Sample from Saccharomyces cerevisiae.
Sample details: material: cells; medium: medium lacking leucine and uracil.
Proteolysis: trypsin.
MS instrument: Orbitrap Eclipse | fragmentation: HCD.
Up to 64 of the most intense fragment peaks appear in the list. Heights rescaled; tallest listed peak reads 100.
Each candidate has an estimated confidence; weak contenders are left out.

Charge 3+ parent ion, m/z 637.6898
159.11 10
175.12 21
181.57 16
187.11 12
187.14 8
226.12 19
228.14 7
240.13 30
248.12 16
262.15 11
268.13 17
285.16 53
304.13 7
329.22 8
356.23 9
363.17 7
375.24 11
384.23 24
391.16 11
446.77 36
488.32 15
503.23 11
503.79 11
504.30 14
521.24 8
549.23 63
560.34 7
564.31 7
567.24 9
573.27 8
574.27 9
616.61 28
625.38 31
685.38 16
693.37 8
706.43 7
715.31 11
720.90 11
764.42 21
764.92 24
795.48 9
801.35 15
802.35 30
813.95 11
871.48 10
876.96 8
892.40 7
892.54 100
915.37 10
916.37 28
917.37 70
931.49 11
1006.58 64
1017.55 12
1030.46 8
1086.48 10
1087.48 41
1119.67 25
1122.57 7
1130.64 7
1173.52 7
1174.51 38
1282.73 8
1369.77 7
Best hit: K[+42.0106]NVSASYINPK[+42.0106]HLISR
Confidence: high
Mods: acetylation on K1 and acetylation on K11; Monoisotopic mass: 1910.0374 Da; Precursor mass error: +5.3 ppm; Intensity explained: 49%; Backbone bonds with an ion: 14 of 15; Protein match: Ubiquitin carboxyl-terminal hydrolase 10 (UBP10, P53874); Organism: Saccharomyces cerevisiae
Assignments: y1 175.12, y2 262.15, y3 375.24, y4 488.32, y5 625.38, y6 795.48, y7 892.54, y7++ 446.77, y8 1006.58, y8++ 503.79, y9 1119.67, y9++ 560.34, y10 1282.73, y11 1369.77, y11++ 685.38, y12++ 720.90, y13++ 764.42, y14++ 813.95, b2 285.16, b3 384.23, b2-NH3 268.13, a3 356.23, internal VS-CO 159.11, internal VS 187.11, internal IN 228.14, y8++ 13C 504.30, y13++ 13C 764.92